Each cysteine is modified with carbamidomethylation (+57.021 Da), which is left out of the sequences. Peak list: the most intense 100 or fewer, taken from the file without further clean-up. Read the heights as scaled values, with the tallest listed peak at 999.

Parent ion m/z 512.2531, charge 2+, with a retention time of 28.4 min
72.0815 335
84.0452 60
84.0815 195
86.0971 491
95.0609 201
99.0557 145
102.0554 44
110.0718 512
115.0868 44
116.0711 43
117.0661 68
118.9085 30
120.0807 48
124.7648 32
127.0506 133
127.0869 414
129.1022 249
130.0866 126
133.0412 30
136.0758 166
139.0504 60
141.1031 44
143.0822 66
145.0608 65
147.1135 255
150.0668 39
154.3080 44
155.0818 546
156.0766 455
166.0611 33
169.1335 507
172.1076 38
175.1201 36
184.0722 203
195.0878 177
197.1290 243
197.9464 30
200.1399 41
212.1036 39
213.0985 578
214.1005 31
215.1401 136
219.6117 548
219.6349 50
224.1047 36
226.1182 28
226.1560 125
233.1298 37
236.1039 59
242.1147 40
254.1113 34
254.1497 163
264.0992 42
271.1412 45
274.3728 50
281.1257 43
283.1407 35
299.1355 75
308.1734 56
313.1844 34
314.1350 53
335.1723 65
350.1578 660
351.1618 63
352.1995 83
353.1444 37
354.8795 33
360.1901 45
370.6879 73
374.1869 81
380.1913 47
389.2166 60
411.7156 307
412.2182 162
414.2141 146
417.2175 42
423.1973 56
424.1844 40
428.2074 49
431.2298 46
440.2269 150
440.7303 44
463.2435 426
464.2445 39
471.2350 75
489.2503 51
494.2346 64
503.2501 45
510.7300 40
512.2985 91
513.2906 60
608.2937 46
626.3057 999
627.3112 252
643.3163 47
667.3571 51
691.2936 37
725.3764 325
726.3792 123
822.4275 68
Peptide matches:
1. GSGPVYIHGH [0.99]
Modified residues: none
Molecular formula: C46H66N14O13
Calculated monoisotopic mass: 1022.4934 Da
Share of listed intensity explained: 69%
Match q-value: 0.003
Protein: Nucleoplasmin-like protein (Nlp, Q27415)
Protein's organism: Drosophila melanogaster
Measured neutral mass: 1022.492 Da
Residues whose order the peaks leave open: G1-S2
Labelled peaks: y1 = 156.0766, y2 = 213.0985, y3 = 350.1578, y4 = 463.2435, y5 = 626.3057, y6 = 725.3764, y7 = 822.4275, y7(2+) = 411.7156, y8(2+) = 440.2269, b2 = 145.0608, b4 = 299.1355, y2-18 = 195.0878, b2-18 = 127.0506, b3-18 = 184.0722, b4-18 = 281.1257, b5-18 = 380.1913, a2 = 117.0661, a4 = 271.1412, p-18(2+) = 503.2501, GP-28 internal = 127.0869, GP internal = 155.0818, PV-28 internal = 169.1335, PV internal = 197.1290, SGP-18 internal = 224.1047, SGP internal = 242.1147, GPV internal = 254.1497, IHG internal = 308.1734, PVY internal = 360.1901, YIH internal = 414.2141, YIHG internal = 471.2350, PVYIHG internal = 667.3571, imm(V) = 72.0815, imm(L/I) = 86.0971, imm(H) = 110.0718, imm(Y) = 136.0758, y2+i = 214.1005, y3+i = 351.1618, y7(2+)+i = 412.2182, y8(2+)+i = 440.7303, y4+i = 464.2445, y5+i = 627.3112, y6+i = 726.3792

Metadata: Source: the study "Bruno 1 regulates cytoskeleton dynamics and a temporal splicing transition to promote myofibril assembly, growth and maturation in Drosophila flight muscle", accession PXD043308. Derived from Drosophila melanogaster. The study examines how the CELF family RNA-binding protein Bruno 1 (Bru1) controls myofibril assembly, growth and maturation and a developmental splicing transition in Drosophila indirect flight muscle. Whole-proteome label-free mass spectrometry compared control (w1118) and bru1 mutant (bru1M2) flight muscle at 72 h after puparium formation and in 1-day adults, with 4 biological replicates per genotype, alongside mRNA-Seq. Conditions of this sample: material: flight muscle. The proteins underwent trypsin digestion. Spectra were acquired by HCD fragmentation; the instrument was Q Exactive HF.